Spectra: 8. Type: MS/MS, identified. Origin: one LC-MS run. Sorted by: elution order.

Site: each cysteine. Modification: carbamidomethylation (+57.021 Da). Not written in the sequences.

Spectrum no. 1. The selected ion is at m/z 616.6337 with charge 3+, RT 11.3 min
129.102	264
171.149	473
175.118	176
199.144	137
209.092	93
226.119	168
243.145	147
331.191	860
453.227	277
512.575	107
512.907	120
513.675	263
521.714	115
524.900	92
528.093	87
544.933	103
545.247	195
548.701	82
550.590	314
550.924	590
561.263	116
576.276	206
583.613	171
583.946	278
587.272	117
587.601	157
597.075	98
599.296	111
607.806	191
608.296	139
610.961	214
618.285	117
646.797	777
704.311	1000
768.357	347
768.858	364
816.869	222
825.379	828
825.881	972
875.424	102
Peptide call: VVNKDGNTDEDTRGTAR
Estimated probability: 0.99
Runners-up: none
Molecular formula: C72H122N26O31; Error: +1.3 ppm; Observed mass: 1846.879 Da; Stretches of unproven order: T8-D9, E10-D11, T12-A16
Explained peaks:
129.102	264 none
171.149	473 a2
175.118	176 y1
199.144	137 b2
209.092	93 none
226.119	168 none
243.145	147 internal NK
331.191	860 y6++
453.227	277 y8++
512.575	107 y14+++
512.907	120 y14+++ isotope
513.675	263 none
521.714	115 none
524.900	92 none
528.093	87 none
544.933	103 none
545.247	195 none
548.701	82 none
550.590	314 y15+++
550.924	590 y15+++ isotope
561.263	116 y10++
576.276	206 none
583.613	171 y16+++
583.946	278 y16+++ isotope
587.272	117 none
587.601	157 none
597.075	98 none
599.296	111 none
607.806	191 none
608.296	139 none
610.961	214 parent-NH3+++
618.285	117 y11++
646.797	777 y12++
704.311	1000 y13++
768.357	347 y14++
768.858	364 y14++ isotope
816.869	222 y15-NH3++
825.379	828 y15++
825.881	972 y15++ isotope
875.424	102 none

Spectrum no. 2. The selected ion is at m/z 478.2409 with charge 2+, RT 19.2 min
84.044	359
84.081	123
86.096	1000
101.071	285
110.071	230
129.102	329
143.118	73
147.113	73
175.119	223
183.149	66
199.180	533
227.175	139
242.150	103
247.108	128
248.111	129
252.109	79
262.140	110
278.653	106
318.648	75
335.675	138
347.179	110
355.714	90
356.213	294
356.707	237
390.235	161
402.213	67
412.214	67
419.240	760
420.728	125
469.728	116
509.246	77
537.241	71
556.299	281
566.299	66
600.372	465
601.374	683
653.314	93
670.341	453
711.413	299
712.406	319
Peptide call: DGINHPFR
Estimated probability: 0.99
Runners-up: none
Molecular formula: C42H62N14O12; Error: +0.1 ppm; Observed mass: 954.467 Da; Stretches of unproven order: G2-I3, P6-F7
Explained peaks:
84.044	359 none
84.081	123 none
86.096	1000 imm. L/I
101.071	285 none
110.071	230 imm. H
129.102	329 none
143.118	73 none
147.113	73 none
175.119	223 y1
183.149	66 none
199.180	533 none
227.175	139 none
242.150	103 none
247.108	128 none
248.111	129 none
252.109	79 internal NH
262.140	110 none
278.653	106 y4++
318.648	75 none
335.675	138 y5++
347.179	110 none
355.714	90 none
356.213	294 none
356.707	237 none
390.235	161 none
402.213	67 y3-NH3
412.214	67 y7-NH3++
419.240	760 y3
420.728	125 y7++
469.728	116 parent-NH3++
509.246	77 a5
537.241	71 b5
556.299	281 y4
566.299	66 none
600.372	465 none
601.374	683 none
653.314	93 y5-NH3
670.341	453 y5
711.413	299 none
712.406	319 none

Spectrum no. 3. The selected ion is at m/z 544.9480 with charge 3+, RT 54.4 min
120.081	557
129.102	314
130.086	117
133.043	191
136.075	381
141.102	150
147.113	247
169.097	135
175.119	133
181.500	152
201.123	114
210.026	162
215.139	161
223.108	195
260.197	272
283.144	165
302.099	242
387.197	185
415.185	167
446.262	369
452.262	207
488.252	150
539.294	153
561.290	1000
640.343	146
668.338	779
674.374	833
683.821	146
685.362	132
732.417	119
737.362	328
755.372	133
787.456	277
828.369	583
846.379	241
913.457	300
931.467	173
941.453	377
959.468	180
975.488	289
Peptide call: EAIRSECLIDGELK
Estimated probability: 0.90
Runners-up: none
Molecular formula: C68H117N19O25S; Error: +2.0 ppm; Observed mass: 1631.822 Da; Stretches of unproven order: E1-C7, G11-E12
Explained peaks:
120.081	557 none
129.102	314 y1-H2O
130.086	117 y1-NH3
133.043	191 imm. C(cam)
136.075	381 none
141.102	150 none
147.113	247 y1
169.097	135 none
175.119	133 none
181.500	152 none
201.123	114 none
210.026	162 none
215.139	161 none
223.108	195 none
260.197	272 y2
283.144	165 none
302.099	242 internal DGE
387.197	185 none
415.185	167 internal IDGE
446.262	369 y4
452.262	207 b4-H2O
488.252	150 none
539.294	153 b5-H2O
561.290	1000 y5
640.343	146 none
668.338	779 b6-H2O
674.374	833 y6
683.821	146 none
685.362	132 none
732.417	119 none
737.362	328 none
755.372	133 none
787.456	277 y7
828.369	583 b7-H2O
846.379	241 b7
913.457	300 none
931.467	173 a8
941.453	377 b8-H2O
959.468	180 b8
975.488	289 none

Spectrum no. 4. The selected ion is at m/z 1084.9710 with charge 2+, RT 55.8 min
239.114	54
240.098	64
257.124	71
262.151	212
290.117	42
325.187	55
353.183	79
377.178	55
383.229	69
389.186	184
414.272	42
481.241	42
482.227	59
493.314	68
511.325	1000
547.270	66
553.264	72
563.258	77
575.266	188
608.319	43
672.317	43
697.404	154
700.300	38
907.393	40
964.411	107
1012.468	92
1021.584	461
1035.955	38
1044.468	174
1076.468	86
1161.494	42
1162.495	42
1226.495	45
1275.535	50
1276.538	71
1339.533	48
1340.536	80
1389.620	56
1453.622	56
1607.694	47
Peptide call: QQLEAM(ox)LNNM(ox)GGGTEWDSR
Estimated probability: 0.90
Runners-up: none
Molecular formula: C87H137N27O34S2; Error: +0.5 ppm; Observed mass: 2167.927 Da; Stretches of unproven order: L3-L7, N8-M10, G12-E15, S18-R19
Explained peaks:
239.114	54 b2-H2O
240.098	64 b2-NH3
257.124	71 b2
262.151	212 y2
290.117	42 none
325.187	55 none
353.183	79 b3-NH3
377.178	55 y3
383.229	69 none
389.186	184 none
414.272	42 none
481.241	42 b4-H2O
482.227	59 b4-NH3
493.314	68 none
511.325	1000 none
547.270	66 none
553.264	72 b5-NH3
563.258	77 y4
575.266	188 none
608.319	43 none
672.317	43 none
697.404	154 none
700.300	38 b6-NH3
907.393	40 y8
964.411	107 y9
1012.468	92 none
1021.584	461 none
1035.955	38 none
1044.468	174 none
1076.468	86 none
1161.494	42 y11-CH4SO
1162.495	42 y11-CH4SO isotope
1226.495	45 none
1275.535	50 y12-CH4SO
1276.538	71 y12-CH4SO isotope
1339.533	48 y12
1340.536	80 none
1389.620	56 none
1453.622	56 none
1607.694	47 none

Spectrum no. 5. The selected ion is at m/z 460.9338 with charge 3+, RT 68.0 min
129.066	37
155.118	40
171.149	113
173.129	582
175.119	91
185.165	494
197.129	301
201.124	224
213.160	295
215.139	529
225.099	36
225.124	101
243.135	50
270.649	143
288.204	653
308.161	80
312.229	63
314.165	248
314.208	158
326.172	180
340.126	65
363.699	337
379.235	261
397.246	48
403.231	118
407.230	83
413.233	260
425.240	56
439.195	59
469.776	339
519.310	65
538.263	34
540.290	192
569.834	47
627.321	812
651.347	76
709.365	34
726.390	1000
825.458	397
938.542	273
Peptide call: ELTVLVVSHDLR
Estimated probability: 0.99
Runners-up: none
Molecular formula: C61H105N17O19; Error: +1.7 ppm; Observed mass: 1379.780 Da; Stretches of unproven order: E1-L2
Explained peaks:
129.066	37 none
155.118	40 none
171.149	113 none
173.129	582 internal TV-CO
175.119	91 y1
185.165	494 internal VL-CO
197.129	301 none
201.124	224 internal TV
213.160	295 internal VL
215.139	529 a2
225.099	36 internal SH
225.124	101 b2-H2O
243.135	50 b2
270.649	143 y4++
288.204	653 y2
308.161	80 none
312.229	63 internal VLV
314.165	248 y5++
314.208	158 internal LTV
326.172	180 b3-H2O
340.126	65 internal SHD
363.699	337 y6++
379.235	261 none
397.246	48 none
403.231	118 y3
407.230	83 none
413.233	260 y7++
425.240	56 b4-H2O
439.195	59 internal VSHD
469.776	339 y8++
519.310	65 y9++
538.263	34 none
540.290	192 y4
569.834	47 y10++
627.321	812 y5
651.347	76 none
709.365	34 y6-NH3
726.390	1000 y6
825.458	397 y7
938.542	273 y8

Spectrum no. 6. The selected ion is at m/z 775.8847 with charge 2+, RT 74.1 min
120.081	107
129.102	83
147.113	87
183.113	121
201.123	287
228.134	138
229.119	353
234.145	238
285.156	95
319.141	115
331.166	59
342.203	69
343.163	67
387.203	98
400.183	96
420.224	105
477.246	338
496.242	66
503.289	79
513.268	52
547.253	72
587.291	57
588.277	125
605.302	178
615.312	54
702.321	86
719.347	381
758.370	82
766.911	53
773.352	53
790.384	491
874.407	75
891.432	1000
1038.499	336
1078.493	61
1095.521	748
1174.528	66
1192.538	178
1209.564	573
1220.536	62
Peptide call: LDINGFTANQGWSK
Estimated probability: 0.99
Runners-up: none
Molecular formula: C69H103N19O22; Error: +1.5 ppm; Observed mass: 1549.755 Da; Stretches of unproven order: L1-D2
Explained peaks:
120.081	107 imm. F
129.102	83 y1-H2O
147.113	87 y1
183.113	121 none
201.123	287 a2
228.134	138 internal IN
229.119	353 b2
234.145	238 y2
285.156	95 internal ING
319.141	115 internal NGF
331.166	59 none
342.203	69 b3
343.163	67 internal DIN
387.203	98 none
400.183	96 internal DING
420.224	105 y3
477.246	338 y4
496.242	66 b5-NH3
503.289	79 none
513.268	52 b5
547.253	72 none
587.291	57 y5-H2O
588.277	125 y5-NH3
605.302	178 y5
615.312	54 none
702.321	86 y6-NH3
719.347	381 y6
758.370	82 none
766.911	53 none
773.352	53 y7-NH3
790.384	491 y7
874.407	75 y8-NH3
891.432	1000 y8
1038.499	336 y9
1078.493	61 y10-NH3
1095.521	748 y10
1174.528	66 none
1192.538	178 y11-NH3
1209.564	573 y11
1220.536	62 none

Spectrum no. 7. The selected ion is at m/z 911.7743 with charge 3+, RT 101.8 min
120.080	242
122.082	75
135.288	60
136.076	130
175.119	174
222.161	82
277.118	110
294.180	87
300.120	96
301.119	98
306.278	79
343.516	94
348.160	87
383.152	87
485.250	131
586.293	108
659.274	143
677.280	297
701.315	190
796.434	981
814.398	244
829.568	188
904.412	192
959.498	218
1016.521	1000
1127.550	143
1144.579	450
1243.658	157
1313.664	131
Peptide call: LDATANDIPSDTFEVQGYPTLYFR
Estimated probability: 0.90
Runners-up: none
Molecular formula: C124H181N29O41; Error: +1.5 ppm; Observed mass: 2732.301 Da; Stretches of unproven order: L1-N6, P9-E14, P19-L21, Y22-F23
Explained peaks:
120.080	242 imm. F
122.082	75 none
135.288	60 none
136.076	130 imm. Y
175.119	174 y1
222.161	82 none
277.118	110 internal FE
294.180	87 none
300.120	96 internal PSD
301.119	98 none
306.278	79 none
343.516	94 none
348.160	87 none
383.152	87 none
485.250	131 y3
586.293	108 b6
659.274	143 none
677.280	297 internal PSDTFE
701.315	190 b7
796.434	981 y6
814.398	244 b8
829.568	188 none
904.412	192 none
959.498	218 y7
1016.521	1000 y8
1127.550	143 y9-NH3
1144.579	450 y9
1243.658	157 y10
1313.664	131 none

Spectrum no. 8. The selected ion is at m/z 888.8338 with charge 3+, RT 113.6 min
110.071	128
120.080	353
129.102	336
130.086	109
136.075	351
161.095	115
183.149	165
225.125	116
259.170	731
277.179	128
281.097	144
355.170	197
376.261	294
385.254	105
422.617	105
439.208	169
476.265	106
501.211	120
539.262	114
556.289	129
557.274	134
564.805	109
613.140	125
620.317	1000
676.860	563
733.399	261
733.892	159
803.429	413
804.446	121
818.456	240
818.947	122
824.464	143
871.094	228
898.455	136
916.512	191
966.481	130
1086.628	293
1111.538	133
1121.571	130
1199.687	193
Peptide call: RLGHNFVGTEQILLGLIGEGTGIAAK
Estimated probability: 0.90
Runners-up: none
Molecular formula: C119H198N34O35; Error: +1.4 ppm; Observed mass: 2663.480 Da; Stretches of unproven order: R1-V7, G8-E10, G18-K26
Explained peaks:
110.071	128 imm. H
120.080	353 imm. F
129.102	336 y1-H2O
130.086	109 y1-NH3
136.075	351 none
161.095	115 none
183.149	165 none
225.125	116 none
259.170	731 none
277.179	128 none
281.097	144 none
355.170	197 none
376.261	294 none
385.254	105 none
422.617	105 none
439.208	169 none
476.265	106 none
501.211	120 none
539.262	114 none
556.289	129 b10++
557.274	134 none
564.805	109 none
613.140	125 none
620.317	1000 b11++
676.860	563 b12++
733.399	261 b13++
733.892	159 none
803.429	413 y9
804.446	121 none
818.456	240 b15++
818.947	122 none
824.464	143 b7
871.094	228 none
898.455	136 none
916.512	191 y10
966.481	130 none
1086.628	293 y12
1111.538	133 none
1121.571	130 none
1199.687	193 none

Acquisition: The sample analysed here came from Lathyrus oleraceus. enzyme=trypsin. The mass spectrometer used for acquisition was Orbitrap Eclipse.